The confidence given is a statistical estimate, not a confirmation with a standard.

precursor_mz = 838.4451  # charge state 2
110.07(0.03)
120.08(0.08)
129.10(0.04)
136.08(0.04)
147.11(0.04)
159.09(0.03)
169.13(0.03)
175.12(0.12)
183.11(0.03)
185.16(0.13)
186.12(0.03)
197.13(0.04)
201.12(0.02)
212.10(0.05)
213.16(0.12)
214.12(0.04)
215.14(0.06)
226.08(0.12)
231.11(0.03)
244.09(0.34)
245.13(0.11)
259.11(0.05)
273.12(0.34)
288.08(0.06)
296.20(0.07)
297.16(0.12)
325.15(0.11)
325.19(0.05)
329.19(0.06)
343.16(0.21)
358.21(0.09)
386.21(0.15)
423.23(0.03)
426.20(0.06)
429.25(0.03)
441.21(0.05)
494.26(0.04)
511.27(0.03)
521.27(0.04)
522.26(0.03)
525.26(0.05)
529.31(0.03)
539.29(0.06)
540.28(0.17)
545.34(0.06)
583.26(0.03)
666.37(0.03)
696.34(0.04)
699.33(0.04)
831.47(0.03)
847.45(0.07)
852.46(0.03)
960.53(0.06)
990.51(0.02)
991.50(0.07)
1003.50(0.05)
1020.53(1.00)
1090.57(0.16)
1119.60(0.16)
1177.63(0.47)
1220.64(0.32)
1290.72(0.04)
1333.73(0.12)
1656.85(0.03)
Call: ENVLTVPNILC[Carbamidomethyl]FTR
Match confidence: secure
PTMs: carbamidomethylation on C11
Elemental formula: C74H122N20O22S
Precursor mass error: -0.4 ppm
Share of listed intensity explained: 54%
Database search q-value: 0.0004
Neutral mass: 1674.876 Da
Residues the ladder does not order: E1-N2, P7-I9, F12-T13
Matched peaks: 175.12 = y1 +R, 423.23 = y3 +FT, 583.26 = y4 +C[Carbamidomethyl], 696.34 = y5 +L, 1020.53 = y8 +PNI, 1119.60 = y9 +V, 1220.64 = y10 +T, 1333.73 = y11 +L, 244.09 = b2 +EN, 343.16 = b3 +V, 1003.50 = y8-NH3, 226.08 = b2-H2O, 325.15 = b3-H2O, 539.29 = b5-H2O, 169.13 = internal-VP-CO, 183.11 = internal-TV-H2O, 185.16 = internal-VL-CO, 186.12 = internal-NV-CO, 197.13 = internal-VP, 201.12 = internal-TV, 212.10 = internal-PN, 213.16 = internal-VL, 214.12 = internal-NV, 215.14 = internal-LT, 325.19 = internal-PNI, 120.08 = immonium F

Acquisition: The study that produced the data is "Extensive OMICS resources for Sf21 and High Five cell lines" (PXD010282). Species listed for the study: Spodoptera frugiperda and Trichoplusia ni. Recorded for this sample: strain: Sf21; material: cells; extract: tryptic peptides, high pH reversed-phase prefractionated; method: MaxQuant Andromeda peak list, HCD FTMS. The digest was prepared with trypsin. Fragment peaks have been charge-reduced to 1+ wherever their charge could be determined.